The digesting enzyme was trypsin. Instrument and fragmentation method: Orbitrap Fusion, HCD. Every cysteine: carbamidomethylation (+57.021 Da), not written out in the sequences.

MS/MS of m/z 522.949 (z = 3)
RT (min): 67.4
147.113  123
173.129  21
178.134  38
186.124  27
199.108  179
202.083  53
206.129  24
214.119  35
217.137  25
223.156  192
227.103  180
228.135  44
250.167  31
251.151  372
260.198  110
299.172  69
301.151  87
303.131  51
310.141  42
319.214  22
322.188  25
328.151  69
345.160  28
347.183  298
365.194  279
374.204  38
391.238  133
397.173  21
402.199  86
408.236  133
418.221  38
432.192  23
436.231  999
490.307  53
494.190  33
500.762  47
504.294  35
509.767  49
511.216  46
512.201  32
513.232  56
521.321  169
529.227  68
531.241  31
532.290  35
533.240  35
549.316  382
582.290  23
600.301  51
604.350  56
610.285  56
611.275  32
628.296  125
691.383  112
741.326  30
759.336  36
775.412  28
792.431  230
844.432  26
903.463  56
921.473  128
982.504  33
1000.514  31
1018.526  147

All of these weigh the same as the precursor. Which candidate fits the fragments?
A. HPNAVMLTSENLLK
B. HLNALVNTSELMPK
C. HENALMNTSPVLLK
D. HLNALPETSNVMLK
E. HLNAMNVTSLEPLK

D

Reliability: secure, 99%
Annotated peaks: 147.113 is y1 +K | 260.198 is y2 +L | 391.238 is y3 +M | 490.307 is y4 +V | 604.350 is y5 +N | 691.383 is y6 +S | 792.431 is y7 +T | 921.473 is y8 +E | 1018.526 is y9 +P | 509.767 is y9 2+ | 251.151 is b2 +HL | 365.194 is b3 +N | 436.231 is b4 +A | 549.316 is b5 +L | 775.412 is b7 +PE | 903.463 is y8-H2O | 1000.514 is y9-H2O | 500.762 is y9-H2O 2+ | 347.183 is b3-H2O | 418.221 is b4-H2O | 532.290 is b5-NH3 | 223.156 is a2 | 408.236 is a4 | 521.321 is a5 | 186.124 is internal NV-CO | 199.108 is internal PE-CO | 202.083 is internal SN | 214.119 is internal NV | 227.103 is internal PE | 228.135 is internal LN | 299.172 is internal LNA | 301.151 is internal SNV | 303.131 is internal TSN | 310.141 is internal PET-H2O | 328.151 is internal PET | 345.160 is internal NVM | 402.199 is internal TSNV | 432.192 is internal SNVM | 529.227 is internal PETSN | 628.296 is internal PETSNV